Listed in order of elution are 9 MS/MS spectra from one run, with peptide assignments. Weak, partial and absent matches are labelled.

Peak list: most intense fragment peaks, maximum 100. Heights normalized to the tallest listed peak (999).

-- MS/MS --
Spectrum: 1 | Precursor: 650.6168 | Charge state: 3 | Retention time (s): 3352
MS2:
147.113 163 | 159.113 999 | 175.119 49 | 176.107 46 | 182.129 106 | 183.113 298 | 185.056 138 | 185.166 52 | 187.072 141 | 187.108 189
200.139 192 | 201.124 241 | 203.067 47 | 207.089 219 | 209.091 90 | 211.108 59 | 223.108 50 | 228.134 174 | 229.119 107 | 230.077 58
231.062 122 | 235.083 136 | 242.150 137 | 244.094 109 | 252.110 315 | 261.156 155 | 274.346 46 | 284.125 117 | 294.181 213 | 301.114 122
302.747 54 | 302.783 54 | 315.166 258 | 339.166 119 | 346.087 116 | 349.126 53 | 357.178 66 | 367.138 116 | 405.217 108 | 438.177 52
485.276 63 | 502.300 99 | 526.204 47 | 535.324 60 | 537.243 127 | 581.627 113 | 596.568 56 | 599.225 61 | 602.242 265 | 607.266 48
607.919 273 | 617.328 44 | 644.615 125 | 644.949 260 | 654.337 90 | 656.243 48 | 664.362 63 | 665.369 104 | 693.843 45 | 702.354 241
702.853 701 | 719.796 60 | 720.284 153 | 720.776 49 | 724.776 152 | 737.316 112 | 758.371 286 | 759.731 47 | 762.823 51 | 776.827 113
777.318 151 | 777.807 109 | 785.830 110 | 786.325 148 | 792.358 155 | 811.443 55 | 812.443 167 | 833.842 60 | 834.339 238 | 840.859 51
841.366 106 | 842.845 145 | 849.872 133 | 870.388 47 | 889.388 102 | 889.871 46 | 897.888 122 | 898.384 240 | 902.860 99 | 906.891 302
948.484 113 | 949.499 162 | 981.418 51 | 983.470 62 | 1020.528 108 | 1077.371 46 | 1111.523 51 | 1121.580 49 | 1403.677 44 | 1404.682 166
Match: HNDAVAEMAEQVDQLNK plus a calcium ion in place of two protons (+37.947 Da), site not determined, 0.90
Assignments: 252.110 (b2); 906.891 (y16(2+)); 644.949 (p-H2O(3+)+i); 898.384 (y16-NH3(2+)); 147.113 (y1); 261.156 (y2); 792.358 (y14(2+)); 724.776 (b13(2+)); 242.150 (int AVA); 235.083 (b2-NH3); 849.872 (y15(2+)); 537.243 (b5); 644.615 (p-H2O(3+)); 897.888 (y16-H2O(2+)); 301.114 (int NDA); 367.138 (b3); 737.316 (b7); 841.366 (y15-NH3(2+)); 502.300 (y4); 357.178 (int DQL); 485.276 (y4-NH3); 349.126 (b3-H2O); 438.177 (b4); 840.859 (y15-H2O(2+)); 607.266 (y10(2+)); 617.328 (y5)

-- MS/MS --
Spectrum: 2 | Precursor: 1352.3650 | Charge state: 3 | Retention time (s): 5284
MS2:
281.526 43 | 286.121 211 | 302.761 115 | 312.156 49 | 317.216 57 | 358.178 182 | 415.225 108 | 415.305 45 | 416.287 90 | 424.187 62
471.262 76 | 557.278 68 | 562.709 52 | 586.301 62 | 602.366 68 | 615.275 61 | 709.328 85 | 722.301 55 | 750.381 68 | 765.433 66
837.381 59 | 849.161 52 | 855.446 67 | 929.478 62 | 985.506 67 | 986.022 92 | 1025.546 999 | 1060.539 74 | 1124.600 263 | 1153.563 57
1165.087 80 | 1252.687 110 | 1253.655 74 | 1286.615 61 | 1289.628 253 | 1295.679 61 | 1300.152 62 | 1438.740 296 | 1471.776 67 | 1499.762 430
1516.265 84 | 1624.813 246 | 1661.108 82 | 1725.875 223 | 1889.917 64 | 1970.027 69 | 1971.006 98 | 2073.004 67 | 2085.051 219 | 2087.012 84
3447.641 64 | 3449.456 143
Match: ATMLESAPHLTHPLPIM(ox)LPVYTWWQVPYYWVGIK via the M+1 peak, 0.90
PTMs: oxidation on M17
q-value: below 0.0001
Assignments: 1025.546 (y8); 1499.762 (b14); 1438.740 (y11); 1124.600 (y9); 1289.628 (b12); 1624.813 (y12); 1725.875 (y13); 2085.051 (y16); 286.121 (b3-H2O); 358.178 (int PIM(ox)); 1252.687 (y10); 1971.006 (y15-NH3); 416.287 (y4); 709.328 (int PYYWV); 1165.087 (b21(2+)); 471.262 (int LPIM(ox)); 1970.027 (b18); 750.381 (b14(2+)); 602.366 (y5); 855.446 (b16(2+)); 985.506 (b18(2+)); 1471.776 (a14); 765.433 (y6); 424.187 (int PYY); 615.275 (b6-H2O); 317.216 (y3)

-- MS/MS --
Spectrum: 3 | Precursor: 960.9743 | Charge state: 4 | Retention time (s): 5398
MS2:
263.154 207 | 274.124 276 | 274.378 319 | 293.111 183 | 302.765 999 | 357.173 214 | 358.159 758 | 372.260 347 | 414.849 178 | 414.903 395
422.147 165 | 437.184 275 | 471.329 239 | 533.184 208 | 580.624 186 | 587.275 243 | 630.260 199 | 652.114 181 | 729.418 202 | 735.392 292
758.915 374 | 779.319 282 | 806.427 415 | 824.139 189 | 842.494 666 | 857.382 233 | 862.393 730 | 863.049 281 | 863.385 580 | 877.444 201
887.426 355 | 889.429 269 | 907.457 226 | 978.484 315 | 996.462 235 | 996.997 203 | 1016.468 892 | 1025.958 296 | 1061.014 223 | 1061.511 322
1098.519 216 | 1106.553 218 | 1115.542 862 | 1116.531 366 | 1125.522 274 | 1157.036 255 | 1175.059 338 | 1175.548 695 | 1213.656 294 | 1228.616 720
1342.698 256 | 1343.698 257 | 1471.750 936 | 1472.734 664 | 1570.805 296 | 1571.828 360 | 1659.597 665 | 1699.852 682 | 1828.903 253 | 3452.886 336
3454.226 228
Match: AAVMDVSNVEVIYVVEEYEEVEEEEIIEEVKPK via the M+2 peak, 0.99
PTMs: none
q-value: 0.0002
Assignments: 1471.750 (y12); 1016.468 (b10); 1115.542 (b11); 358.159 (int VEE); 1228.616 (b12); 1699.852 (y14); 842.494 (y7); 1472.734 (b14-H2O); 1116.531 (y18-H2O(2+)); 1571.828 (b15-H2O); 887.426 (b9); 372.260 (y3); 1175.059 (y19(2+)); 1061.511 (y17(2+)+i); 1570.805 (y13); 1213.656 (y10); 1125.522 (y18(2+)); 1343.698 (y11+i); 1342.698 (y11); 1828.903 (y15); 587.275 (b6); 471.329 (y4); 1061.014 (y17(2+)); 1098.519 (b11-NH3); 729.418 (y6); 293.111 (int EY)

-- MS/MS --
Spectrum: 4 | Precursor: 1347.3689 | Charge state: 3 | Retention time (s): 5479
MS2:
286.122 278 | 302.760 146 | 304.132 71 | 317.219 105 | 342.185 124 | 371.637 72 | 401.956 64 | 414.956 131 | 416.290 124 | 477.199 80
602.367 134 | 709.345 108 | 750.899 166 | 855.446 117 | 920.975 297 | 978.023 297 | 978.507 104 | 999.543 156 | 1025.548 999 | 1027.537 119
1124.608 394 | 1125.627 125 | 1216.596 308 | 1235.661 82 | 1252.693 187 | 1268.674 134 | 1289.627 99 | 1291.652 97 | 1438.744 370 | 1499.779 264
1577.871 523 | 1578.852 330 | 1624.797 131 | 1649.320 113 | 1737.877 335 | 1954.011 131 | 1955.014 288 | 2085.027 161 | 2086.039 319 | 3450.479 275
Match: ATMLESAPHLTHPLPIMLPVYTWWQVPYYWVGIK via the M+2 peak, 0.90
PTMs: none
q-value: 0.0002
Assignments: 1025.548 (y8); 1124.608 (y9); 1438.744 (y11); 2086.039 (y16+i); 920.975 (b17(2+)); 1955.014 (b18+i); 286.122 (b3-H2O); 1499.779 (b14); 1252.693 (y10); 2085.027 (y16); 602.367 (y5); 1954.011 (b18); 342.185 (int PIM); 416.290 (y4); 855.446 (b16(2+)); 317.219 (y3); 1289.627 (b12); 1291.652 (b23-H2O(2+)); 1235.661 (y10-NH3); 304.132 (b3)

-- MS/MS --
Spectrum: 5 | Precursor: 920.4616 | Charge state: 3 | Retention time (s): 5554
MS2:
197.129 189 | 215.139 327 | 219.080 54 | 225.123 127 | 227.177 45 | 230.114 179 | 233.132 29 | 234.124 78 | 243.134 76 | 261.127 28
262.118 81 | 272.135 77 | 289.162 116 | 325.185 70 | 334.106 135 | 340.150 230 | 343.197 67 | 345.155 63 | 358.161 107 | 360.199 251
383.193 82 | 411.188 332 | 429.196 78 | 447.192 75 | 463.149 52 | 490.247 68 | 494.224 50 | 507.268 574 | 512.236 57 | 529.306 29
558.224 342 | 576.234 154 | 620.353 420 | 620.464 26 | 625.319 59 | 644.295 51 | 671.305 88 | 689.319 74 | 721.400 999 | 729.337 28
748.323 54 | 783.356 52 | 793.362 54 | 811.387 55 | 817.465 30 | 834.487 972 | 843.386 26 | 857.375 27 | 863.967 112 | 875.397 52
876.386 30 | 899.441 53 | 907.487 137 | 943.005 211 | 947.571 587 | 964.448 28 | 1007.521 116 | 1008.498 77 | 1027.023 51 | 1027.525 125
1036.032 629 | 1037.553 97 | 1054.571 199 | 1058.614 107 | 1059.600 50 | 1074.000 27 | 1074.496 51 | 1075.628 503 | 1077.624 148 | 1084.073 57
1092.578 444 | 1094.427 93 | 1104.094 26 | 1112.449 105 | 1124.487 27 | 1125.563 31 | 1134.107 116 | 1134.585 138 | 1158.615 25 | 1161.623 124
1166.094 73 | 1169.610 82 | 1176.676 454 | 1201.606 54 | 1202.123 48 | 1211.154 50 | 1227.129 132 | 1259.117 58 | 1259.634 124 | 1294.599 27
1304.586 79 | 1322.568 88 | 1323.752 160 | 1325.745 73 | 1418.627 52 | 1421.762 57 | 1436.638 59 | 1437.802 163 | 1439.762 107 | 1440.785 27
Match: no confident match

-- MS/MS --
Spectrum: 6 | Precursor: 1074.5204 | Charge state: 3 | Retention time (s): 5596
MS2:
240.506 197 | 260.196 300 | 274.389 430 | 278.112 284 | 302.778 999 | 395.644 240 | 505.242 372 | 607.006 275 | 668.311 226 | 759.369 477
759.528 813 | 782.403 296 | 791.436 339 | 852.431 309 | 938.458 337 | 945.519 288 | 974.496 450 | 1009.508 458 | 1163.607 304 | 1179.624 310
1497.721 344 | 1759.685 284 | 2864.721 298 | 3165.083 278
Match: YNLNYVAMDGNIGC(cam)LVNGAGLAM(ox)ATMDIIK via the M+3 peak, 0.70; else YNLNYVAMDGNIGC(cam)LVN(deam)GAGLAM(ox)ATMDIIK via the M+2 peak, 0.15
A deamidated peptide is hard to tell from a heavier isotope of the unmodified one.
Assignments (first sequence): 1009.508 (y9); 505.242 (b4); 791.436 (y7); 938.458 (y8); 1179.624 (y11); 260.196 (y2); 278.112 (b2); 668.311 (b5)

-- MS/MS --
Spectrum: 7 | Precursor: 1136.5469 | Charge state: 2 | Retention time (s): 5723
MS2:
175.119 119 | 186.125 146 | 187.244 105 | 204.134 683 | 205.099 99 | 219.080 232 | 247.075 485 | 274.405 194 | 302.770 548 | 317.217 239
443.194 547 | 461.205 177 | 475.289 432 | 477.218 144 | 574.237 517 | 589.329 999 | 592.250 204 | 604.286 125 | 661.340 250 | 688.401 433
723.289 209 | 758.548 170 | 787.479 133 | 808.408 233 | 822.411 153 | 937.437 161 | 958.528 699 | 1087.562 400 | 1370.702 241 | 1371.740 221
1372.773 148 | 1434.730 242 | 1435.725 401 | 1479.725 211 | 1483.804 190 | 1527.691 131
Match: DMITMMLSM(ox)LEGNVVNGTIGK via the M+2 peak, 0.99
PTMs: oxidation on M9
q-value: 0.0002
Assignments: 589.329 (y6); 958.528 (y10); 204.134 (y2); 443.194 (b4-H2O); 574.237 (b5-H2O); 247.075 (b2); 688.401 (y7); 475.289 (y5); 1435.725 (y14+i); 1087.562 (y11); 1434.730 (y14); 317.217 (y3); 219.080 (a2); 723.289 (b6); 592.250 (b5); 1483.804 (y15-CH4SO); 461.205 (b4); 186.125 (y2-H2O); 477.218 (int MITM); 787.479 (y8)

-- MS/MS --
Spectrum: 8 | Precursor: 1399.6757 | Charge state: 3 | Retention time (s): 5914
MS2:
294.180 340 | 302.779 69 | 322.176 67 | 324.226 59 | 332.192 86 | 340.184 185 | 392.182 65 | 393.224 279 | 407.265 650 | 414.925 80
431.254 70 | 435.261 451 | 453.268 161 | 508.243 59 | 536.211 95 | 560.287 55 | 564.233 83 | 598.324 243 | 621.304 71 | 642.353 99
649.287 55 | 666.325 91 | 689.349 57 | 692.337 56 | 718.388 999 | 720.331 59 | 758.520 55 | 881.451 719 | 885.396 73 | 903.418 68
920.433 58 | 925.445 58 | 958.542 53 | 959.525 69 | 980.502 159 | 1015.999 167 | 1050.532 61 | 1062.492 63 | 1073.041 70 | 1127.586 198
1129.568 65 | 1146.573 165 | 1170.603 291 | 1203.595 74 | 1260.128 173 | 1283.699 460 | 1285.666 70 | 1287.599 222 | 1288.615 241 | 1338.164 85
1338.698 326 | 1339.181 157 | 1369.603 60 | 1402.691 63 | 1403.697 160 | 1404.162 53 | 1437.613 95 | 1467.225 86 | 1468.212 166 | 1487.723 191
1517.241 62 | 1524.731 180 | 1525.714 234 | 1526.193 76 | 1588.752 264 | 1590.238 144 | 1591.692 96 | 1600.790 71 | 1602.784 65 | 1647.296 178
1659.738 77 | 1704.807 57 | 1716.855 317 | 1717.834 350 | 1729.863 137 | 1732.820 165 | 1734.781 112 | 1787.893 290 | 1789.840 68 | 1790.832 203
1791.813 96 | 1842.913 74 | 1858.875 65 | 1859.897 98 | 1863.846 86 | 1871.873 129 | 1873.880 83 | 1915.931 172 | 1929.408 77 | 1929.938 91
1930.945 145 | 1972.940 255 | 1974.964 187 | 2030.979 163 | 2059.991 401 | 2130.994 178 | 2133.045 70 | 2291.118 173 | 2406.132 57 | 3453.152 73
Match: EPIIYDGDLMDEEGVLDFLTSLEAMDLPDRIEEVNAK via the M+2 peak, 0.99
PTMs: none
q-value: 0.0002
Assignments: 1283.699 (y11); 435.261 (b4-H2O); 1170.603 (y10); 598.324 (b5-H2O); 1790.832 (b16+i); 340.184 (b3); 1524.731 (y27(2+)); 2291.118 (y20); 1260.128 (y22(2+)); 1015.999 (y18(2+)); 1732.820 (y31(2+)); 2030.979 (y18); 453.268 (b4); 1930.945 (y17+i); 1590.238 (y28(2+)); 1729.863 (y15); 1871.873 (y33(2+)); 642.353 (y11(2+)); 1929.938 (y17); 1467.225 (y26(2+)); 332.192 (y3); 1338.164 (y24(2+)); 1873.880 (b33-H2O(2+)); 1203.595 (y21(2+)); 1842.913 (y16); 885.396 (b8-H2O); 1600.790 (y14); 431.254 (y4); 1789.840 (b16); 903.418 (b8); 322.176 (b3-H2O); 392.182 (int IYD); 1402.691 (y25(2+)); 324.226 (int PII); 689.349 (y6); 2406.132 (y21); 958.542 (y8)

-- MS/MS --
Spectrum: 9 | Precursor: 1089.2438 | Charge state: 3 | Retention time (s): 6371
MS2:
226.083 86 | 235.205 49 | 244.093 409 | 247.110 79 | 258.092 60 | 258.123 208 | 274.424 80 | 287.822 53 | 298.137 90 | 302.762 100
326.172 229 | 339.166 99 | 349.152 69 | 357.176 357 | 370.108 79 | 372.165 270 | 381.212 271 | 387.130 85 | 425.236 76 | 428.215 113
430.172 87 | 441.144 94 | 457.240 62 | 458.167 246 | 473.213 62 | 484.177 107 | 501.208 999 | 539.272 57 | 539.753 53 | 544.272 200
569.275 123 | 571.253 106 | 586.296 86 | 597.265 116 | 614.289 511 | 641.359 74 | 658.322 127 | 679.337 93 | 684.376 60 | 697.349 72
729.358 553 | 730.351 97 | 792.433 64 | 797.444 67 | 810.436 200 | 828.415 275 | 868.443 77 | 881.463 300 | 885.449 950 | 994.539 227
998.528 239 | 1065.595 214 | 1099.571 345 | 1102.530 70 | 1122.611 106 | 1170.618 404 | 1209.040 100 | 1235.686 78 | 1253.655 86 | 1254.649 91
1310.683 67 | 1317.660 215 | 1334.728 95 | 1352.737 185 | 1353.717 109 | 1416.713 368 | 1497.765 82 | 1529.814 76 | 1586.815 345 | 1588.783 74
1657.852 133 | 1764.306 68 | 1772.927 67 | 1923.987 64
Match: AWNEIPDIVGGSALALAGIVM(ox)ATIGVANYYAK via the M+1 peak, 0.99
PTMs: oxidation on M21
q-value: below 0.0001
Assignments: 501.208 (b4); 885.449 (y8); 729.358 (y6); 614.289 (b5); 244.093 (int NE); 1170.618 (y11); 1416.713 (y13); 357.176 (int NEI); 1099.571 (y10); 1586.815 (y15); 828.415 (y7); 381.212 (y3); 372.165 (b3); 998.528 (y9); 326.172 (int IPD); 1317.660 (y12); 258.123 (b2); 544.272 (y4); 1657.852 (y16); 658.322 (y5); 597.265 (b5-NH3); 484.177 (b4-NH3); 339.166 (int NEI-H2O); 1254.649 (y12-CH4SO+i); 430.172 (int WNE); 226.083 (int NE-H2O); 586.296 (a5); 1253.655 (y12-CH4SO); 247.110 (int VM(ox)); 1529.814 (y14); 425.236 (int PDIV); 349.152 (int ANY); 473.213 (a4)

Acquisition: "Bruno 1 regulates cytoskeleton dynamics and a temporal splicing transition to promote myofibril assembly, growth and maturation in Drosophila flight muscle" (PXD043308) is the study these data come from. Species of origin: Drosophila melanogaster. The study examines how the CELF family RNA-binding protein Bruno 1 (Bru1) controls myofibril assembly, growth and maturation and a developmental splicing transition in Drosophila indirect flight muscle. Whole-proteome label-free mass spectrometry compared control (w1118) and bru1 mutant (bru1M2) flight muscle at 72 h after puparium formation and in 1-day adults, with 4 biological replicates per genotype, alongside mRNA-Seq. Recorded for this sample: material: flight muscle. The protein sample was treated with trypsin for digestion. MS/MS on Q Exactive HF, fragmentation by HCD.